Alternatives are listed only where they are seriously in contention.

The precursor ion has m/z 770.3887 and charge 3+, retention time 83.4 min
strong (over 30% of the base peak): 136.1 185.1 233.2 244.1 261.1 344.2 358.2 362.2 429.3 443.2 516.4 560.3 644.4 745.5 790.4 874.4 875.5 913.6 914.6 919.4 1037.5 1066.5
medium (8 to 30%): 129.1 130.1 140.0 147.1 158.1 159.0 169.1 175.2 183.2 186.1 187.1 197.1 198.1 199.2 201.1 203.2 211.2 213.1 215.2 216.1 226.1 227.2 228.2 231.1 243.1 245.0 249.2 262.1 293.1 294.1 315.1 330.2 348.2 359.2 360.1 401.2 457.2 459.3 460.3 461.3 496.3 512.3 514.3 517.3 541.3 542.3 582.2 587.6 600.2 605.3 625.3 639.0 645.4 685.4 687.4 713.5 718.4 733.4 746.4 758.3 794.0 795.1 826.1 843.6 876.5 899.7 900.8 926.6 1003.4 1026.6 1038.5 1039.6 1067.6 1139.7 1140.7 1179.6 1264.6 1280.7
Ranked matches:
1. M(ox)LSIVPLM(ox)AGGGLYETGAGGSAPK [firm]
Elemental formula: C100H165N25O33S2
Monoisotopic mass: 2308.1443 Da
Mass error: -0.0 ppm
Bonds covered: 14 of 23
Protein match: Isocitrate dehydrogenase [NADP] (MSMEG_1654, A0QSZ3)
Position in protein: 568-591
Taxon: Mycolicibacterium smegmatis
Stretches of unproven order: M1-L2, P6-G10, G11-L13, G17-A18, G20-S21
Identified fragments: 129.1 y1-H2O | 136.1 imm Y | 147.1 y1 | 233.2 a2 | 243.1 b2-H2O | 244.1 y2 | 261.1 b2 | 315.1 y3 | 330.2 b3-H2O | 348.2 b3 | 443.2 b4-H2O | 459.3 y5 | 461.3 b4 | 516.4 y6 | 517.3 y6 isotope | 542.3 b5-H2O | 560.3 b5 | 644.4 y8 | 645.4 y8 isotope | 718.4 b14++ | 745.5 y9 | 746.4 y9 isotope | 874.4 y10 | 875.5 y19++ | 1037.5 y11 | 1038.5 y11 isotope | 1264.6 y14

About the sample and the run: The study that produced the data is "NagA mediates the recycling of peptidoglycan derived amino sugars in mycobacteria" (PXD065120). The sample derives from Mycolicibacterium smegmatis. Recorded for this sample: material: whole cells; medium: Middlebrook 7H9; time: mid-exponential phase (OD600 0.8); genotype: nagA deletion mutant. The enzyme used for digestion was trypsin. The peptides were measured on Orbitrap Fusion. MS2 resolution: low (0.5 m/z tolerance).